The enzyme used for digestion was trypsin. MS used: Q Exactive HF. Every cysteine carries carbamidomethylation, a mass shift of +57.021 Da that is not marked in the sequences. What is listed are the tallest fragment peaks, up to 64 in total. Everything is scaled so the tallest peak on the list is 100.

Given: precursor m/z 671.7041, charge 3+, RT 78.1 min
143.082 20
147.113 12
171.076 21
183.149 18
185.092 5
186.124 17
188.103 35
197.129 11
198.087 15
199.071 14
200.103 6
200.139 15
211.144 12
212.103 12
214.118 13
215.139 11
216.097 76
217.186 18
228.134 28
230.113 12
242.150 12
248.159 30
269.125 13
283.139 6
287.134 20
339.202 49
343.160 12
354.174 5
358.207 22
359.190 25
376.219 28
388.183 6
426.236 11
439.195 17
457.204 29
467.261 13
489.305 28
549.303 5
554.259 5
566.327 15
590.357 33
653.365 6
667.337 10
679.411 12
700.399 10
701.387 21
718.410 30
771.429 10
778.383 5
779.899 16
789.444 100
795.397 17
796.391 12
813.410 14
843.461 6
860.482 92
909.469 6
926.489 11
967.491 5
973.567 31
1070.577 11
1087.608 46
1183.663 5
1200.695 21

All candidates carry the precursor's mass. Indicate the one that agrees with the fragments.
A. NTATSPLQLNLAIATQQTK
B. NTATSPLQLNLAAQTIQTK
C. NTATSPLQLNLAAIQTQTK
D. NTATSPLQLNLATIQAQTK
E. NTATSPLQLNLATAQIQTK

B

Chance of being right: 99%
Fragment ions: 143.08: int. AA, 147.11: y1, 183.15: int. PL-CO, 185.09: int. SP, 188.10: a2, 197.13: int. TI-H2O, 198.09: b2-H2O, 199.07: b2-NH3, 200.10: int. AQ, 200.14: int. LN-CO, 211.14: int. PL, 212.10: int. QT-H2O, 215.14: int. TI, 216.10: b2, 228.13: int. LN, 230.11: int. QT, 242.15: int. LQ, 248.16: y2, 269.13: b3-H2O, 287.13: b3, 339.20: int. PLQ, 358.21: y3-H2O, 359.19: y3-NH3, 376.22: y3, 388.18: b4, 426.24: int. SPLQ, 457.20: b5-H2O, 489.31: y4, 554.26: b6-H2O, 566.33: int. PLQLN, 590.36: y5, 667.34: b7-H2O, 679.41: int. PLQLNL, 700.40: y6-H2O, 701.39: y6-NH3, 718.41: y6, 771.43: y7-H2O, 789.44: y7, 795.40: b8-H2O, 796.39: b8-NH3, 813.41: b8, 843.46: y8-NH3, 860.48: y8, 909.47: b9-NH3, 926.49: b9, 973.57: y9, 1070.58: y10-NH3, 1087.61: y10, 1183.66: y11-NH3, 1200.70: y11